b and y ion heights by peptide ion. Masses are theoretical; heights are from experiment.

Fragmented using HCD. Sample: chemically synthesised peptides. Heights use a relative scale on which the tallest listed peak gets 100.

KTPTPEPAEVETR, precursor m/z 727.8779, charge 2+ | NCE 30
175.12 ... 3 y_1
230.15 ... 20 b_2
276.17 ... 24 y_2
327.20 ... 1 b_3
401.21 ... 21 y_7²⁺
405.21 ... 2 y_3
428.25 ... 9 b_4
465.73 ... 1 y_8²⁺
504.28 ... 8 y_4
514.26 ... 100 y_9²⁺
564.78 ... 19 y_10²⁺
613.31 ... 73 y_11²⁺
633.32 ... 4 y_5
654.35 ... 4 b_6
663.83 ... 34 y_12²⁺
704.36 ... 3 y_6
801.41 ... 65 y_7
930.45 ... 6 y_8
951.48 ... 2 b_9
1027.51 ... 91 y_9
1050.55 ... 1 b_10
1128.55 ... 9 y_10
1179.59 ... 5 b_11
1225.61 ... 49 y_11
1326.65 ... 6 y_12

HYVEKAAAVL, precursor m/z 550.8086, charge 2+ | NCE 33
132.10 ... 90 y_1
231.17 ... 36 y_2
301.13 ... 100 b_2
364.69 ... 29 b_6²⁺
400.20 ... 79 b_3
400.21 ... 79 b_7²⁺
435.73 ... 60 b_8²⁺
485.26 ... 29 b_9²⁺
529.24 ... 33 b_4
657.34 ... 32 b_5
728.37 ... 45 b_6
799.41 ... 38 b_7
800.49 ... 53 y_8
870.45 ... 39 b_8
963.55 ... 17 y_9
969.52 ... 13 b_9

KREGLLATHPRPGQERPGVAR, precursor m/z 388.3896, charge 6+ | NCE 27
175.12 ... 2 y_1
246.16 ... 2 y_2
250.15 ... 1 y_5²⁺
328.20 ... 1 y_6²⁺
336.20 ... 1 b_9³⁺
349.22 ... 2 b_6²⁺
356.20 ... 1 y_10³⁺
384.74 ... 1 b_7²⁺
392.72 ... 2 y_7²⁺
408.23 ... 5 y_11³⁺
435.26 ... 2 b_8²⁺
440.58 ... 100 y_12³⁺
485.26 ... 1 y_9²⁺
486.27 ... 10 y_13³⁺
499.30 ... 3 y_5
519.95 ... 6 y_14³⁺
533.79 ... 6 y_10²⁺
543.63 ... 10 y_15³⁺
581.32 ... 4 y_16³⁺
655.40 ... 1 y_6

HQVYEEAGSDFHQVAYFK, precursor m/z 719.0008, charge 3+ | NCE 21
147.11 ... 37 y_1
266.12 ... 52 b_2
294.18 ... 13 y_2
365.19 ... 16 b_3
429.19 ... 9 b_7²⁺
446.74 ... 12 y_7²⁺
457.24 ... 13 y_3
520.27 ... 41 y_8²⁺
528.28 ... 10 y_4
621.30 ... 8 y_10²⁺
627.35 ... 12 y_5
649.81 ... 10 y_11²⁺
685.33 ... 28 y_12²⁺
700.80 ... 30 b_12²⁺
749.85 ... 10 y_13²⁺
764.83 ... 15 b_13²⁺
786.34 ... 13 b_6
814.36 ... 33 b_14²⁺
814.37 ... 33 y_14²⁺
849.88 ... 22 b_15²⁺
892.47 ... 9 y_7
895.90 ... 28 y_15²⁺
931.41 ... 30 b_16²⁺
945.44 ... 100 y_16²⁺
1004.94 ... 13 b_17²⁺
1009.47 ... 48 y_17²⁺
1116.46 ... 20 b_10

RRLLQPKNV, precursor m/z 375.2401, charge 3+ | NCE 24
118.09 ... 6 y_1
157.11 ... 1 b_2²⁺
213.65 ... 1 b_3²⁺
229.14 ... 1 y_4²⁺
232.13 ... 7 y_2
270.19 ... 1 b_4²⁺
313.21 ... 1 b_2
334.22 ... 10 b_5²⁺
382.75 ... 2 b_6²⁺
446.80 ... 100 b_7²⁺
457.28 ... 3 y_4
503.82 ... 31 b_8²⁺
539.38 ... 1 b_4
667.44 ... 1 b_5